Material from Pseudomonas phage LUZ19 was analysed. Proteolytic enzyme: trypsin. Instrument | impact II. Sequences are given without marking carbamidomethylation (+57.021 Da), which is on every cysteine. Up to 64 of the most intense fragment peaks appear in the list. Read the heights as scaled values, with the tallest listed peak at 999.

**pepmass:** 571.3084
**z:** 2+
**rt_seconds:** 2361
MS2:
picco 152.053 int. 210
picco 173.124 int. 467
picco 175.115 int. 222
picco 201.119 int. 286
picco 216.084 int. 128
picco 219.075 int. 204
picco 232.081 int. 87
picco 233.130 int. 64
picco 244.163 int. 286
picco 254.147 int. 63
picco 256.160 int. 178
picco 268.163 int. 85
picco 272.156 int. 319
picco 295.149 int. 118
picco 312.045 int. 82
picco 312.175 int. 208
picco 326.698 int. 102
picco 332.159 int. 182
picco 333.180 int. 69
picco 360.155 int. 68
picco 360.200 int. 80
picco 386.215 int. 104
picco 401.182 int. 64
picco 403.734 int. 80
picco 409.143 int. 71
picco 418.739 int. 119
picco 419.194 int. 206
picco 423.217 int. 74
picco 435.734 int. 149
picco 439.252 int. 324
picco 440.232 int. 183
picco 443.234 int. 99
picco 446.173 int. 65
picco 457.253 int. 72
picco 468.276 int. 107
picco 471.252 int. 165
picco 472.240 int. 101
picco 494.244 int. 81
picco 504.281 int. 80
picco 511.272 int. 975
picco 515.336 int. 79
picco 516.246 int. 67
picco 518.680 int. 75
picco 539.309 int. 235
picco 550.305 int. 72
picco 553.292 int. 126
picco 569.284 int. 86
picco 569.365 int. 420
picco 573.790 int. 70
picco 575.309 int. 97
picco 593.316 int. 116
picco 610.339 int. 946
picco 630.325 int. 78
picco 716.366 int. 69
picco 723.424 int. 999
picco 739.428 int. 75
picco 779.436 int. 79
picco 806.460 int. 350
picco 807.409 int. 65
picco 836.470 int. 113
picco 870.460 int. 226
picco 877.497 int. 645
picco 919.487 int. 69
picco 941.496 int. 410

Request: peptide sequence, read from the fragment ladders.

The uncharged mass of the precursor at m/z 571.3084 (2+) is 1140.602 Da.

From a start of water plus a proton (19.018), the y ions read from the C-terminal end:
y2 312.175: +293.157 = a gap that could be H + R
y3 440.232: +128.057 = Q
y4 511.272: +71.040 = A
y5 610.339: +99.067 = V
y6 723.424: +113.085 = L/I
y7 870.460: +147.036 = M(+15.99)
y8 941.496: +71.036 = A
Subtract the last y ion from the whole peptide (MH+): 200.11 = a gap that could be L/I + S, or T + V

Series: b; read from: N-terminus; start: a proton (1.007):
b ion 272.156: +271.149 = an open gap
b ion 419.194: +147.038 = M(+15.99)

Result: (200.11 Da)AM(ox)LVAQ(293.157 Da), incomplete where a mass is shown. Each L may be isoleucine.

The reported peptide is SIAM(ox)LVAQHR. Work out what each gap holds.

The gap of 200.11 is SI, calculated 200.116.
The gap of 293.157 is HR, calculated 293.160.
Its calculated mass is 1140.607 Da, and the precursor gives 1140.602.

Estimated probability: 0.99
Peak identities: 244.16 = a(3) | 254.15 = b(3)-H2O | 272.16 = b(3) | 295.15 = y(2)-NH3 | 312.18 = y(2) | 401.18 = b(4)-H2O | 403.73 = y(7)-CH4SO++ | 419.19 = b(4) | 435.73 = y(7)++ | 439.25 = y(8)-CH4SO++ | 440.23 = y(3) | 471.25 = y(8)++ | 494.24 = y(4)-NH3 | 511.27 = y(4) | 539.31 = parent-CH4SO++ | 593.32 = y(5)-NH3 | 610.34 = y(5) | 723.42 = y(6) | 806.46 = y(7)-CH4SO | 870.46 = y(7) | 877.50 = y(8)-CH4SO | 941.50 = y(8)